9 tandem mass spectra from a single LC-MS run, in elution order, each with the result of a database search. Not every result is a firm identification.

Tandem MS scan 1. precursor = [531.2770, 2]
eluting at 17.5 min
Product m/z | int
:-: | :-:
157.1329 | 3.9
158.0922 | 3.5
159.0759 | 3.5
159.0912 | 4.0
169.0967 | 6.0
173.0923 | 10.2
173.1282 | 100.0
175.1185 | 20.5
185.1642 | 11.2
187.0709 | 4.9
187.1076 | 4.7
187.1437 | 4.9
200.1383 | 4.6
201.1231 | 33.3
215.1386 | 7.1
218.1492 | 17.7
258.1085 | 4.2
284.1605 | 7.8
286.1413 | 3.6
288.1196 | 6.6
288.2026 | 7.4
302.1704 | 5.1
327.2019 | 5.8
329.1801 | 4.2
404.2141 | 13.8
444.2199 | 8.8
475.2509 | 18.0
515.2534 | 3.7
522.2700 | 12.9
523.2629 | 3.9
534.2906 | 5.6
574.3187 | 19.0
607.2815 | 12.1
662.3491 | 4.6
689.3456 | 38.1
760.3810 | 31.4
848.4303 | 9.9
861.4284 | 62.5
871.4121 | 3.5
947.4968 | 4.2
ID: SLTADVAGEAK
Est. probability: 99%
Elemental formula: C44H76N12O18
Residues whose order the peaks leave open: S1-L2, G8-E9, A10-K11
Interpreted peaks:
173.1282  a2
861.4284  y9
689.3456  y7
201.1231  b2
760.3810  y8
574.3187  y6
475.2509  y5
218.1492  y2
404.2141  y4
522.2700  p-H2O++
173.0923  TA internal
284.1605  b3-H2O
215.1386  LT internal
288.1196  TAD internal
302.1704  b3
187.0709  AD internal
187.1437  LT-CO internal
200.1383  y2-H2O
329.1801  y3-H2O
258.1085  AGE internal
286.1413  ADV internal
159.0759  AD-CO internal

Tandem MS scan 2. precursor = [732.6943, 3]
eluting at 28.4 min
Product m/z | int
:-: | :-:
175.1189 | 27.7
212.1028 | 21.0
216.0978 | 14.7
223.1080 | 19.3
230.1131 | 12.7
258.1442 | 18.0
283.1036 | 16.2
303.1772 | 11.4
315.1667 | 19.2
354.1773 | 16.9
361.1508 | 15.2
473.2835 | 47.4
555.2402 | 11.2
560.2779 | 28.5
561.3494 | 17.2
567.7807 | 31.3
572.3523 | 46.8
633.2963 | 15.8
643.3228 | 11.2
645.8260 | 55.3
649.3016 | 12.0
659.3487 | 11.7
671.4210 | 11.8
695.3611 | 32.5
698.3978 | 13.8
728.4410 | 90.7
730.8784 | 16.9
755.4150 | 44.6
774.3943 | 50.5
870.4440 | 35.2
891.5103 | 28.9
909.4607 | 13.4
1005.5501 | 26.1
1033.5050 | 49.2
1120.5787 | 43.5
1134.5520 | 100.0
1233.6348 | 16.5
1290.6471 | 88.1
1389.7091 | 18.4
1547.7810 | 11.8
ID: AADAMSRTTGLDNYGVVGLQR selected as M+1
Est. probability: 85%
Elemental formula: C91H151N29O32S
Residues whose order the peaks leave open: A1-L11, G18-L19
Interpreted peaks:
728.4410  y7
473.2835  y4
572.3523  y5
1120.5787  y10
891.5103  y8
175.1189  y1
1005.5501  y9
230.1131  a3
671.4210  y6
303.1772  y2

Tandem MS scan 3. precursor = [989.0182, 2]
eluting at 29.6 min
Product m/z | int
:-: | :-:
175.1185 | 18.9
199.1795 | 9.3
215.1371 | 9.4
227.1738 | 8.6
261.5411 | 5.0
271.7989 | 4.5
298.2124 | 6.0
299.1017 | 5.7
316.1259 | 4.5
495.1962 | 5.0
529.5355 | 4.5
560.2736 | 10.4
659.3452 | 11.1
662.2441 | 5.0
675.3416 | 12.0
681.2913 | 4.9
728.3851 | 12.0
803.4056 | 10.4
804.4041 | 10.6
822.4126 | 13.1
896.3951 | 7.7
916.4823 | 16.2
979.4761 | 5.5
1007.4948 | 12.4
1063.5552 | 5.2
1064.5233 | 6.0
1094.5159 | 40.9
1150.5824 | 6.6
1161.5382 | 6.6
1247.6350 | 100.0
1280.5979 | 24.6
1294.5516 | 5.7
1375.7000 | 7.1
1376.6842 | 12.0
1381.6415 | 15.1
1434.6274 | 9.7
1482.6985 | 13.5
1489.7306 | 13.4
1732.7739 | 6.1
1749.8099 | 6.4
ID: LLASTNQPSFIQDSQAVR selected as M+2
Est. probability: 99%
Elemental formula: C85H139N25O29
Source protein: ATP-dependent 6-phosphofructokinase (LOC104249594, A0A1U7YML7)
Residues whose order the peaks leave open: S4-T5, D13-V17
Interpreted peaks:
1247.6350  y11
175.1185  y1
916.4823  y8
1489.7306  y13
675.3416  y6
728.3851  b7
804.4041  y7 isotope
803.4056  y7
199.1795  a2
227.1738  b2
1375.7000  y12
1150.5824  y10
298.2124  b3
1063.5552  y9

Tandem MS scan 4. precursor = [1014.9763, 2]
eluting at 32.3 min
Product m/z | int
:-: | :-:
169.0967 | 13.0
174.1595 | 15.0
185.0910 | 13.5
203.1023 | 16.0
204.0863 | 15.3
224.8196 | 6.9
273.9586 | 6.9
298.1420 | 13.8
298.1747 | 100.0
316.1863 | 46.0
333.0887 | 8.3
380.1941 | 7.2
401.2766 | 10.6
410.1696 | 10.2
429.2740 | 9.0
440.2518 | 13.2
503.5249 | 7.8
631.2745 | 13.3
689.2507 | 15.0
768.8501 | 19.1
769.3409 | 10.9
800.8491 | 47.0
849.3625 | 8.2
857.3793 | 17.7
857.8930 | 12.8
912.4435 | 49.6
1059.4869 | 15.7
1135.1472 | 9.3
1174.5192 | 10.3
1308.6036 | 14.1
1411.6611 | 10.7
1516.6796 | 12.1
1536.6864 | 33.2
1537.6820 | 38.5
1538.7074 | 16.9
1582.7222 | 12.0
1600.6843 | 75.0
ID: TTILPAEEDM[Oxidation]PAIM[Dioxidation]SSFK
Est. probability: 40%
Interpreted peaks:
298.1747  b3-H2O
1600.6843  y14
912.4435  y8
800.8491  y14++
316.1863  b3
1537.6820  y14-CH4SO isotope
1536.6864  y14-CH4SO
768.8501  y14-CH4SO++
857.3793  y15++
203.1023  b2
1059.4869  y9
298.1420  PAE internal
185.0910  b2-H2O
631.2745  y5
169.0967  PA internal
401.2766  a4
1174.5192  y10
429.2740  b4

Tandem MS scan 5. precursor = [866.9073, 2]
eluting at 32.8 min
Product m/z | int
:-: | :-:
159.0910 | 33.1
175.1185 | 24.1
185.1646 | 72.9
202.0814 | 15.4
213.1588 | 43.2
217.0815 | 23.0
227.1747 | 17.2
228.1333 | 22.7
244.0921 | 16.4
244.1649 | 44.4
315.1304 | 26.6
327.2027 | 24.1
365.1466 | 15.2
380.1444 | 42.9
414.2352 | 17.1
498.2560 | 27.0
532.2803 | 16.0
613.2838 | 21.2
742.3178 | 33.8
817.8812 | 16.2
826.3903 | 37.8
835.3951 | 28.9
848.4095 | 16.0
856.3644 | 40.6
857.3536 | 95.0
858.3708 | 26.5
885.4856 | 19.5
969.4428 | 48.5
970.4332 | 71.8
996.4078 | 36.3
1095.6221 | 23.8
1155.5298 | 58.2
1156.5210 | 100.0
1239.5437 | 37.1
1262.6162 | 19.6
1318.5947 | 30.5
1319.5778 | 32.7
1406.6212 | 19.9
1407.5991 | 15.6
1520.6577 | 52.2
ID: VLNSYWIN[Deamidated]EDSTYK
Est. probability: 95%
Elemental formula: C79H113N17O27
Residues whose order the peaks leave open: V1-L2, S11-K14
Interpreted peaks:
1156.5210  y9
857.3536  y7
185.1646  a2
970.4332  y8
1520.6577  y12
213.1588  b2
742.3178  y6
159.0910  imm W
1319.5778  y10
498.2560  y4
327.2027  b3
228.1333  LN internal
613.2838  y5
1406.6212  y11
414.2352  b4
202.0814  NS internal
365.1466  NSY internal

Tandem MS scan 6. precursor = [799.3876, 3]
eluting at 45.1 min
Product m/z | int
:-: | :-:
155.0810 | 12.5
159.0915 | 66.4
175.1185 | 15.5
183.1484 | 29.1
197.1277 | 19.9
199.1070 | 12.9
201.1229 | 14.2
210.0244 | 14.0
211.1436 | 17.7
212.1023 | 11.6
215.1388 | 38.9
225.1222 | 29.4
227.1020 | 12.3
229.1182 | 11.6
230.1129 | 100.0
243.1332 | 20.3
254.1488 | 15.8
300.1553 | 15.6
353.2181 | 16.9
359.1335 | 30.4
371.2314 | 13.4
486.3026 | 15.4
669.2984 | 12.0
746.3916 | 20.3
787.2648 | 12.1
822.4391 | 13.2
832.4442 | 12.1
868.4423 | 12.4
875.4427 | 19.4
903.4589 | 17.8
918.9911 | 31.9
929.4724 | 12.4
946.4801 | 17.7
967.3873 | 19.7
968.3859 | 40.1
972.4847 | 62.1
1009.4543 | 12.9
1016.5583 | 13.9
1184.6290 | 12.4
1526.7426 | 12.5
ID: FLQM[Oxidation]SDDNPFVIPEMEPTLR selected as M+1
Est. probability: 90%
Elemental formula: C106H163N25O34S2
Residues whose order the peaks leave open: F1-N8, P9-F10, V11-I12, M15-E16, P17-L19
Interpreted peaks:
972.4847  y8
968.3859  b8 isotope
746.3916  y6
967.3873  b8
875.4427  y7
175.1185  y1
486.3026  y4
1184.6290  y10

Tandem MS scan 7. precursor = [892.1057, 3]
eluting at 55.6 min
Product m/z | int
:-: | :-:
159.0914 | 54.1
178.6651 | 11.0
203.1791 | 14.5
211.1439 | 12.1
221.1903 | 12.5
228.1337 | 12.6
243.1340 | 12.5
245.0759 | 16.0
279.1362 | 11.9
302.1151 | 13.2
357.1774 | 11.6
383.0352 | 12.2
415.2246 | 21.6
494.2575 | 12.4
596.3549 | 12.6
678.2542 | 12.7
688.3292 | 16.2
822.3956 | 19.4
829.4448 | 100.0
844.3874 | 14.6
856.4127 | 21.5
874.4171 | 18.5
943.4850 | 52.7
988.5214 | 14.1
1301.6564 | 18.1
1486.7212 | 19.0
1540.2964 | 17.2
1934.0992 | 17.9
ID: LGDAMVTWIEAWDELNPTGENLAK selected as M+1
Est. probability: 85%
Alternatives: LAEAMATWIEAWDELNPTGENLAK selected as M+1 - 5%
Elemental formula: C119H181N29O39S
Residues whose order the peaks leave open: L1-A4, M5-T7, I9-A11, W12-L15, P17-K24
Interpreted peaks (best match):
829.4448  y8
159.0914  imm W
943.4850  y9
415.2246  y8++
1486.7212  y13
874.4171  b8
688.3292  b7
245.0759  DE internal
302.1151  WD internal
228.1337  LN internal
243.1340  IE internal
357.1774  b4

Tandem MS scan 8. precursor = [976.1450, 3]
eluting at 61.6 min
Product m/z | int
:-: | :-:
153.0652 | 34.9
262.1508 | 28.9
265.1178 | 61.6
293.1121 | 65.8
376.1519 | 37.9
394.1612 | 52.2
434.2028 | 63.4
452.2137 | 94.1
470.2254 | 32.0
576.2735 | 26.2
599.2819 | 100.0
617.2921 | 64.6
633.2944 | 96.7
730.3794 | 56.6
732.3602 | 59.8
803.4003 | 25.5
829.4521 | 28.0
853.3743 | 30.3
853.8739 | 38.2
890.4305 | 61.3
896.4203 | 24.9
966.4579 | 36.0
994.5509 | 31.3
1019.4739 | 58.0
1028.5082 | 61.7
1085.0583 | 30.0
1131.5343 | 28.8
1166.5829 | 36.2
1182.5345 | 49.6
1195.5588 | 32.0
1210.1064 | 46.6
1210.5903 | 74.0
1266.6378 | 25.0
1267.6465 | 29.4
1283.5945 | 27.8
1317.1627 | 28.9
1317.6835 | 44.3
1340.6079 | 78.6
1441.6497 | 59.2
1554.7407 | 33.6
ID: YETLSYLPDLSEEQLLSEIEYLLK with a calcium ion in place of two protons (+37.947 Da); the site is not settled
Est. probability: 40%
Interpreted peaks:
1210.5903  y20++
293.1121  b2
265.1178  a2
394.1612  b3
1317.6835  y22++
376.1519  b3-H2O
994.5509  y8
576.2735  b5-H2O

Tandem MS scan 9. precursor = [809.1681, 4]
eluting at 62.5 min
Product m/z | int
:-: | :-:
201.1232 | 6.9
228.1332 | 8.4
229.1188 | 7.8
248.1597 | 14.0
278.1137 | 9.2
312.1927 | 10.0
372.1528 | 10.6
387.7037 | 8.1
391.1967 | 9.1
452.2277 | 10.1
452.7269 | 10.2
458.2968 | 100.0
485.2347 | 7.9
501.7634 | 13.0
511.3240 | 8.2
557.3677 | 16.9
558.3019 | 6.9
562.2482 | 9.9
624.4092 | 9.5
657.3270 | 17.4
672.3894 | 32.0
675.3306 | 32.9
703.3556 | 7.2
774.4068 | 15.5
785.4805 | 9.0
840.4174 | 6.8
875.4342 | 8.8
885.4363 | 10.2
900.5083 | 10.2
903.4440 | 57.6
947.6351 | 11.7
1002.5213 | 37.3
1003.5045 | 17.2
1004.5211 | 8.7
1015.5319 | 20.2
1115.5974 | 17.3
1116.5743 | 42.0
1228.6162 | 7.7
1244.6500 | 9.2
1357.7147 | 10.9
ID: PFSETLVEVLYNINEQLQTDDIDVPLTK
Est. probability: 99%
Elemental formula: C145H229N33O50
Residues whose order the peaks leave open: P1-T5, Y11-Q16, P25-L26, T27-K28
Interpreted peaks:
458.2968  y4
903.4440  b8
1116.5743  y10
1002.5213  b9
675.3306  b6
672.3894  y6
1015.5319  y9
657.3270  b6-H2O
1115.5974  b10
557.3677  y5
774.4068  b7
248.1597  y2
1357.7147  y12
372.1528  NEQ internal
900.5083  y8
885.4363  b8-H2O
312.1927  PLT internal
562.2482  b5
278.1137  YN internal
1244.6500  y11
391.1967  LYN internal
785.4805  y7
228.1332  NI internal
485.2347  INEQ internal
229.1188  VE internal
201.1232  VE-CO internal

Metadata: The sample is from Nicotiana benthamiana. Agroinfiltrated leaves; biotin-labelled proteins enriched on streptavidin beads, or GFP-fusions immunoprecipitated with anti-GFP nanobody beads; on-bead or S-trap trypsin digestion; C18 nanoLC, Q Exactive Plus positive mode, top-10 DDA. The sample: material: leaf; treatment: biotin labelling; time: 2 h; extract: streptavidin enrichment of biotinylated proteins. The digest was prepared with trypsin. The method of fragmentation was HCD.